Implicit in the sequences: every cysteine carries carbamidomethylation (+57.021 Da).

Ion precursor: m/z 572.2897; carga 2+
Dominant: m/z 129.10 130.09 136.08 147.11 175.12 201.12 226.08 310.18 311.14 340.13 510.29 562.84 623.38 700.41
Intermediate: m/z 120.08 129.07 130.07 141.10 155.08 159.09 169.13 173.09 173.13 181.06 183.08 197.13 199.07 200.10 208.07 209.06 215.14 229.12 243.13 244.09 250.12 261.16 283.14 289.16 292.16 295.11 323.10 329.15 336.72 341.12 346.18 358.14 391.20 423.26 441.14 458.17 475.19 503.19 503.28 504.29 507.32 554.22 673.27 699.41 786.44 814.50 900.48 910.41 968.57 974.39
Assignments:
147.11  y1
310.18  y2
423.26  y3
510.29  y4
623.38  y5
786.44  y6
900.48  y7
244.09  b2
358.14  b3
129.10  y1-18
130.09  y1-17
292.16  y2-18
226.08  b2-18
340.13  b3-18
503.19  b4-18
173.13  IS-28 internal
201.12  IS internal
136.08  imm. Y
Top hit: ENNYISIYK - very high, 99%
Mods: none
Mass error: +3.5 ppm
Matched intensity: 50%
Cleavages seen: 7 of 8
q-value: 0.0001
Order taken from the database: E1-N2

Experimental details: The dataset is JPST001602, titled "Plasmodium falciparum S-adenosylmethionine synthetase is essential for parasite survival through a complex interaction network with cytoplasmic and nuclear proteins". Recorded for this sample: organism: Plasmodium falciparum; strain: NF54; extract: streptavidin pull-down of biotinylated proteins; method: nanoLC-MS/MS Orbitrap Exploris 480 DDA positive mode. Proteins were cut into peptides with trypsin. Ions fragmented via HCD.